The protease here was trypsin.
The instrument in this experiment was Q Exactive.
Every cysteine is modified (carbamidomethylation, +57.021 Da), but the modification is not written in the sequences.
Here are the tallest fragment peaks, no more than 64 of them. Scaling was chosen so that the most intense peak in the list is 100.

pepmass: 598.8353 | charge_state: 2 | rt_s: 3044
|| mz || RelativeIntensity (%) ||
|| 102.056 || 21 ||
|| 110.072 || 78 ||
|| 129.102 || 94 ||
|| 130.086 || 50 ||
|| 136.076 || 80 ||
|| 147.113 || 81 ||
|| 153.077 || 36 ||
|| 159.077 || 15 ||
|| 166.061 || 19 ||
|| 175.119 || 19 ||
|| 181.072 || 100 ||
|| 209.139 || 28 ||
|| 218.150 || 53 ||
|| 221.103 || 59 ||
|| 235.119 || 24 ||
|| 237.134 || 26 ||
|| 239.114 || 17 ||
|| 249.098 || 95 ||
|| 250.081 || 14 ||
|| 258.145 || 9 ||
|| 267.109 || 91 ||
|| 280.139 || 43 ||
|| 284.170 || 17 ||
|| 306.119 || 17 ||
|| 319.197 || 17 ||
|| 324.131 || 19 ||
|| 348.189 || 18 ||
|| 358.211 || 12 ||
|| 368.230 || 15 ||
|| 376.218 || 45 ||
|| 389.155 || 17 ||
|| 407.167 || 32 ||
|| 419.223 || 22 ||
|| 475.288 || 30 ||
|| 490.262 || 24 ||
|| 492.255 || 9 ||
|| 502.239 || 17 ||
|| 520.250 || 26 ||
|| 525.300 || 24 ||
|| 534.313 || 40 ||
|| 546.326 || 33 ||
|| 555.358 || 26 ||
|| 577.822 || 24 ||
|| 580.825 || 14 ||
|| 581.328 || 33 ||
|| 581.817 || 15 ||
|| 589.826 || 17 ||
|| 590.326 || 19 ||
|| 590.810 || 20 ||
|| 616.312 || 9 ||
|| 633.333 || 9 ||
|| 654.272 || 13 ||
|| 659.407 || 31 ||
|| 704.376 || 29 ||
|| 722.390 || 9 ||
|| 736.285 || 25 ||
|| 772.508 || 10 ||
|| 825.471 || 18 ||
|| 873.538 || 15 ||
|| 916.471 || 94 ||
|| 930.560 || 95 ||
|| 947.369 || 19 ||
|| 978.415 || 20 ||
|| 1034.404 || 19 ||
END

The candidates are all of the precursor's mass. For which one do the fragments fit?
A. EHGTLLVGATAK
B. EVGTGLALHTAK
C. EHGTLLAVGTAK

EHGTLLAVGTAK, listed as C. Matching b and y ions: 12 for A, 5 for B and 14 for C.

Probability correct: 99%
Peak identities: 930.560 is y10 | 249.098 is b2-H2O | 129.102 is y1-H2O | 267.109 is b2 | 147.113 is y1 | 110.072 is Imm-H | 218.150 is y2 | 130.086 is y1-NH3 | 376.218 is y4 | 534.313 is y11^2 | 546.326 is y6 | 407.167 is b4-H2O | 659.407 is y7 | 475.288 is y5 | 704.376 is b7-H2O | 520.250 is b5-H2O | 490.262 is b10^2 | 102.056 is a1 | 590.326 is precursor-NH3^2 | 324.131 is b3 | 589.826 is precursor-H2O^2 | 319.197 is y3 | 239.114 is a2 | 306.119 is b3-H2O | 873.538 is y9 | 159.077 is GT internal | 358.211 is y4-H2O | 258.145 is VGT internal | 722.390 is b7 | 633.333 is b6-H2O